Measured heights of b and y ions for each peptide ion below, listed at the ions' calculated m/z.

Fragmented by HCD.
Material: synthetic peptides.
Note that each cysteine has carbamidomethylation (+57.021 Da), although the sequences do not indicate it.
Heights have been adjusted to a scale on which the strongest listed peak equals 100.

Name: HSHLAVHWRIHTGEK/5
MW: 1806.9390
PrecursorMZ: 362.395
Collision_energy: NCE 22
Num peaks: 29
147.113 35 y1
181.582 31 b3++
217.616 27 y4++
225.098 17 b2
238.124 19 b4++
261.473 10 b7+++
273.643 6 b5++
286.145 4 y5++
323.177 4 b6++
323.500 4 b8+++
333.177 40 y3
375.534 15 b9+++
388.540 38 y9+++
391.706 6 b7++
413.228 4 b10+++
421.563 31 y10+++
434.225 27 y4
445.242 100 y11+++
458.915 40 b11+++
482.937 31 y12+++
513.778 44 y8++
546.278 6 b5
562.797 4 b9++
571.283 4 y5
582.307 31 y9++
619.339 10 b10++
631.841 4 y10++
645.347 4 b6
667.360 6 y11++

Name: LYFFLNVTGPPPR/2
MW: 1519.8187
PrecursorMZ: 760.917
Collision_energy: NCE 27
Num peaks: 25
175.119 2 y1
272.172 5 y2
277.155 76 b2
369.224 9 y3
424.223 41 b3
466.277 47 y4
475.775 2 y9++
523.299 61 y5
549.309 5 y10++
571.292 18 b4
622.843 14 y11++
624.346 98 y6
684.376 5 b5
704.375 4 y12++
723.415 34 y7
798.419 4 b6
837.458 100 y8
897.487 9 b7
950.542 70 y9
998.535 3 b8
1055.556 4 b9
1097.610 76 y10
1152.609 2 b10
1244.679 68 y11
1407.742 4 y12

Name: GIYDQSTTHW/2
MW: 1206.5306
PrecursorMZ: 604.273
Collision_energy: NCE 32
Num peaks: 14
171.113 34 b2
205.097 11 y1
334.176 7 b3
342.156 72 y2
380.175 3 y6++
443.204 22 y3
449.203 3 b4
519.220 6 y8++
544.251 24 y4
631.283 62 y5
759.342 40 y6
866.389 1 b8
874.369 97 y7
1037.432 100 y8

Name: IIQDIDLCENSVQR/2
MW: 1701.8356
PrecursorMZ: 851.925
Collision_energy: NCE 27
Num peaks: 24
175.119 10 y1
227.175 26 b2
303.178 15 y2
355.234 18 b3
402.246 6 y3
446.701 2 y7++
470.261 47 b4
489.278 13 y4
503.243 1 y8++
583.345 11 b5
603.321 17 y5
698.372 16 b6
732.363 25 y6
738.841 27 y12++
795.383 5 y13++
811.456 4 b7
892.394 67 y7
971.487 2 b8
1005.478 40 y8
1120.505 100 y9
1214.572 1 b10
1233.589 27 y10
1348.616 51 y11
1476.675 28 y12

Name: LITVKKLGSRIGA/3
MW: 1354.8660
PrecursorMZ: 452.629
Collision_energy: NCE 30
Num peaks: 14
147.076 9 y2
227.175 10 b2
260.160 1 y3
328.223 1 b3
401.251 5 y8++
465.298 31 y9++
503.294 5 y5
514.832 9 y10++
560.315 23 y6
565.356 100 y11++
621.898 23 y12++
673.399 25 y7
801.494 19 y8
929.589 5 y9

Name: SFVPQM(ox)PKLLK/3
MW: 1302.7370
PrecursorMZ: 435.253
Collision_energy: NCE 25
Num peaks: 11
147.113 4 y1
235.108 35 b2
260.197 2 y2
334.176 3 b3
437.265 3 y7++
485.791 100 y8++
535.326 42 y9++
598.429 4 y5
745.464 5 y6
873.523 2 y7
970.575 1 y8

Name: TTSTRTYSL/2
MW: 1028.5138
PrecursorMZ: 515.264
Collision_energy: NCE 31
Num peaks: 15
132.102 14 y1
203.103 36 b2
219.134 26 y2
324.669 1 b6++
382.197 4 y3
449.717 1 b8++
464.740 3 y8++
547.283 4 b5
639.346 5 y5
648.331 5 b6
740.394 12 y6
811.394 15 b7
827.426 100 y7
898.427 10 b8
928.473 11 y8

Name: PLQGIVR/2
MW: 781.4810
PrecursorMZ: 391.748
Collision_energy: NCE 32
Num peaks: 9
175.119 20 y1
211.144 18 b2
274.187 3 y2
339.203 3 b3
387.271 3 y3
396.224 1 b4
444.293 40 y4
572.352 100 y5
685.436 66 y6

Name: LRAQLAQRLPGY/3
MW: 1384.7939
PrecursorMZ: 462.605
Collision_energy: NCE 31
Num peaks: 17
182.081 14 y1
235.148 6 b4++
270.192 5 b2
291.690 5 b5++
336.155 19 y3
341.230 2 b3
449.239 3 y4
469.288 100 b4
525.830 22 b9++
582.372 31 b5
602.867 49 b11++
605.341 11 y5
636.862 3 y11++
653.409 6 b6
733.399 45 y6
804.436 17 y7
917.520 2 y8

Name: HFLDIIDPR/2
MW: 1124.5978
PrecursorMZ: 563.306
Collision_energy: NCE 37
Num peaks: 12
175.119 15 y1
272.172 100 y2
285.135 22 b2
398.219 3 b3
513.246 11 b4
613.367 1 y5
626.330 5 b5
728.394 1 y6
739.414 1 b6
841.478 3 y7
854.441 4 b7
988.546 2 y8

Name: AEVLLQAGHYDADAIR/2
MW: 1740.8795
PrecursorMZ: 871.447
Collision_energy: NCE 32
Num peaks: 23
175.119 20 y1
201.087 49 b2
288.203 5 y2
300.155 100 b3
359.240 40 y3
413.239 50 b4
480.730 5 y8++
509.241 6 y9++
526.324 15 b5
544.760 6 y10++
545.304 33 y5
608.789 6 y11++
660.331 15 y6
665.331 17 y12++
721.873 15 y13++
771.407 12 y14++
823.394 33 y7
960.453 23 y8
1017.475 71 y9
1088.512 69 y10
1216.571 55 y11
1329.655 35 y12
1442.739 9 y13

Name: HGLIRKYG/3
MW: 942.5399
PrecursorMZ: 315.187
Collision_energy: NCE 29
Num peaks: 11
195.088 43 b2
239.103 35 y2
289.182 75 b5++
308.172 44 b3
353.230 100 b6++
375.237 25 y6++
403.748 69 y7++
421.256 16 b4
523.299 29 y4
636.383 48 y5
749.467 12 y6

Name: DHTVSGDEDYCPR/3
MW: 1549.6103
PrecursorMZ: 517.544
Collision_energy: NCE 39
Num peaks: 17
127.050 7 b2++
175.119 37 y1
216.605 2 y3++
253.093 100 b2
272.172 89 y2
298.136 3 y4++
354.141 52 b3
432.202 74 y3
453.209 15 b4
540.241 8 b5
595.266 91 y4
597.263 7 b6
710.293 45 y5
712.290 20 b7
839.335 7 y6
841.332 7 b8
956.359 7 b9

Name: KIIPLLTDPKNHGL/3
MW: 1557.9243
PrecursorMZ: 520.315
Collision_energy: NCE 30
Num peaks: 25
132.102 2 y1
189.123 6 y2
242.186 4 b2
326.182 6 y3
333.190 100 y6++
355.270 18 b3
390.704 3 y7++
440.225 6 y4
441.227 6 y8++
452.323 3 b4
497.769 7 y9++
554.311 4 y10++
565.407 15 b5
602.838 74 y11++
659.380 26 y12++
665.373 36 y6
678.491 6 b6
685.911 2 b12++
715.922 3 y13++
780.400 6 y7
881.448 12 y8
894.566 13 b8
994.532 6 y9
1107.616 2 y10
1204.668 3 y11